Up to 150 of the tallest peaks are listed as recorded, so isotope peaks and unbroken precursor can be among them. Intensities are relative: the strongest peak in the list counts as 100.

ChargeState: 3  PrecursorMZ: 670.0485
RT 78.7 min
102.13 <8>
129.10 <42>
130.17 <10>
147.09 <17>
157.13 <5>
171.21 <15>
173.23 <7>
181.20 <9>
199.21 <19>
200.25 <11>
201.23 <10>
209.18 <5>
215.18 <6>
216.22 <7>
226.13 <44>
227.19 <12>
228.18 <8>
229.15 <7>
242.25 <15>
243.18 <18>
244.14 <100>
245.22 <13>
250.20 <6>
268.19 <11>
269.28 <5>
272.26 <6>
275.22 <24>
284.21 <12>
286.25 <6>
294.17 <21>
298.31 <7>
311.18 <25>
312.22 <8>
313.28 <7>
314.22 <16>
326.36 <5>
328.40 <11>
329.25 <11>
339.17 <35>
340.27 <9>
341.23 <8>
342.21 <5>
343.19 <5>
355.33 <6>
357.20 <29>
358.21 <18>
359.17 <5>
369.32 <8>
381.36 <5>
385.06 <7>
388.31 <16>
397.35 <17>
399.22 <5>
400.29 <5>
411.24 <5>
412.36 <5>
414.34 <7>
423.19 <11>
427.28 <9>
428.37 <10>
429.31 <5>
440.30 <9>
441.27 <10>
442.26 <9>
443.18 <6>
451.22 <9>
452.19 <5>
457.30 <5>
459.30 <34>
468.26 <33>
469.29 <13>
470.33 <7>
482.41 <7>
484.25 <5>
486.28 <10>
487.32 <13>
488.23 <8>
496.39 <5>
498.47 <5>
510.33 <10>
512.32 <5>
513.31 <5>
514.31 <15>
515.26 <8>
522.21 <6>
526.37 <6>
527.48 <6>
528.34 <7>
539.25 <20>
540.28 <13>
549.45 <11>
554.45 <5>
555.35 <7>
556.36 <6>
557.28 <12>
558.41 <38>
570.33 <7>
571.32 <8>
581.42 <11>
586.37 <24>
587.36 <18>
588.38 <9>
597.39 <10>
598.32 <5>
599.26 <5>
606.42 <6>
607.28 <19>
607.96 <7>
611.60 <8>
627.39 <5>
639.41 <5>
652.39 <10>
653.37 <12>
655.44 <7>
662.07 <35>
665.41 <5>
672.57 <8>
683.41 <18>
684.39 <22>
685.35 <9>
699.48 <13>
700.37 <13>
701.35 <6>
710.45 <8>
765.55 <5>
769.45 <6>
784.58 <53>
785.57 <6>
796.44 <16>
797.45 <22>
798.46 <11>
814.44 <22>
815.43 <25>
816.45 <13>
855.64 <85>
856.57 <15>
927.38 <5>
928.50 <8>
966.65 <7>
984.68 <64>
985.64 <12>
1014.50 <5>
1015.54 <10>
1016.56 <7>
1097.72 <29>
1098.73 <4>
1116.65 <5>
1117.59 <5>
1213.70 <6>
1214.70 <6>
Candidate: LKDGVGLLPTSLDIVENPK [high]
Mods: none; Chemical formula: C90H154N22O29; Monoisotopic mass: 2007.1252 Da; Mass error: -0.8 ppm; Bonds covered: 16 of 18; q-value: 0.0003; Stretches of unproven order: L1-K2, S11-L12
Identified fragments: 147.09 = y1 | 244.14 = y2 | 358.21 = y3 | 487.32 = y4 | 586.37 = y5 | 699.48 = y6 | 814.44 = y7 | 1014.50 = y9 | 558.41 = y10 2+ | 607.28 = y11 2+ | 242.25 = b2 | 357.20 = b3 | 414.34 = b4 | 513.31 = b5 | 570.33 = b6 | 683.41 = b7 | 129.10 = y1-H2O | 226.13 = y2-H2O | 797.45 = y7-NH3 | 339.17 = b3-H2O | 665.41 = b7-H2O | 329.25 = a3 | 796.44 = b8 or y7-H2O | 359.17 = y3 iso1 | 798.46 = y7-NH3 iso1

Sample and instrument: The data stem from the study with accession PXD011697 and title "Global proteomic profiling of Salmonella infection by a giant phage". Sample origin: Salmonella phage SPN3US. Sample conditions: material: cells; medium: M9CA medium with glucose. The digest was prepared with trypsin. Note that the instrument was Orbitrap Fusion Lumos. Fragment tolerance: 0.5 m/z.